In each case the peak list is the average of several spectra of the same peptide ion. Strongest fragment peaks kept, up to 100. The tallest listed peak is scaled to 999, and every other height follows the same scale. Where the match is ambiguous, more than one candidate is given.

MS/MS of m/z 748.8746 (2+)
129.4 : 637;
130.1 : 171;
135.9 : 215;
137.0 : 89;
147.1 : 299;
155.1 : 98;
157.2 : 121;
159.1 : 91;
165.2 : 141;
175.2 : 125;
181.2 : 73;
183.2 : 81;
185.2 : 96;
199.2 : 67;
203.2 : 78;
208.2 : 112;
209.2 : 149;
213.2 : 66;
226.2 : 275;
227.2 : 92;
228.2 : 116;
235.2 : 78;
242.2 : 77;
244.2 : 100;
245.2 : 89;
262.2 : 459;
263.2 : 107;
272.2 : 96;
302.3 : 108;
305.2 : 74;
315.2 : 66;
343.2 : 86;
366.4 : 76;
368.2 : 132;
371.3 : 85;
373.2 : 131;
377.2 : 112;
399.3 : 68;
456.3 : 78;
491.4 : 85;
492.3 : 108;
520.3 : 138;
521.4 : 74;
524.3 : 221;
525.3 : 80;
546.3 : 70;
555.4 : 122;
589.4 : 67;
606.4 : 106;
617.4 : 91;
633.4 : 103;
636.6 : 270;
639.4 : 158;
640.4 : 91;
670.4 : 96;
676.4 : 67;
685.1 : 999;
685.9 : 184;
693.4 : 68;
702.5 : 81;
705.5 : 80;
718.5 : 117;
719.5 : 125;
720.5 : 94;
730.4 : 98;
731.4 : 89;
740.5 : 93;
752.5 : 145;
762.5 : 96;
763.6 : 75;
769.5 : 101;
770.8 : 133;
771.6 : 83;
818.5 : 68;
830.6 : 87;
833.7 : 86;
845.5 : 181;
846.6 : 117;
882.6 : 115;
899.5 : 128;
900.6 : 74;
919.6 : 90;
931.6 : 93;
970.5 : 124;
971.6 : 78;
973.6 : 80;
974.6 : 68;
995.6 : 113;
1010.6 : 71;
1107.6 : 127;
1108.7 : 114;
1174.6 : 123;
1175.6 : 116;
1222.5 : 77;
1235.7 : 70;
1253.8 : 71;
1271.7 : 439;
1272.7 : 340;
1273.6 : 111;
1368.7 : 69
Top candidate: KPPGFAFIDFDDK [almost certain, 99%]
Monoisotopic mass: 1495.7347 Da; Residues the ladder does not order: G4-F5
Assignments: y1 (147.1), y2 (262.2), y3 (377.2), y4 (524.3), y5 (639.4), y6 (752.5), y7 (899.5), y8 (970.5), y10 (1174.6), y11 (1271.7), y11++ (636.6), y12 (1368.7), y12++ (685.1), b2 (226.2), b9 (973.6), b11 (1235.7), y1-NH3 (130.1), y2-H2O (244.2), y11-H2O (1253.8), b2-H2O (208.2), b2-NH3 (209.2), b3-H2O (305.2), y4 isotope (525.3), y7 isotope (900.6), y8 isotope (971.6), y11 isotope (1272.7)

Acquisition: The specimen is from Zea mays. Method used for fragmentation: HCD. Fragment tolerance: 0.5 m/z.